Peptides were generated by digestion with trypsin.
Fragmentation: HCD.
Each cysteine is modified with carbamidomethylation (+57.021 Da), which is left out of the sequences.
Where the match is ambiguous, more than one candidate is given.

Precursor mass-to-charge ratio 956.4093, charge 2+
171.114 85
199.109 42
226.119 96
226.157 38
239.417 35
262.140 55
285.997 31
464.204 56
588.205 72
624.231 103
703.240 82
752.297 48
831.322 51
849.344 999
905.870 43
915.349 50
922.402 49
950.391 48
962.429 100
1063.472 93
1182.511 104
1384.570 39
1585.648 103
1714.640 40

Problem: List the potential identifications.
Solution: TPQSNSDGYIPQCSDDK
ID confidence: secure, 99%

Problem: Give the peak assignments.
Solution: 171.11 is a2+; 199.11 is b2+; 226.12 is PQ internal; 262.14 is y2+; 464.20 is y4+; 588.21 is PQCSD internal; 624.23 is y5+; 703.24 is PQCSDD internal; 752.30 is y6+; 849.34 is y7+; 950.39 is b9+; 962.43 is y8+; 1063.47 is b10+; 1182.51 is y10+; 1384.57 is y12+; 1585.65 is y14+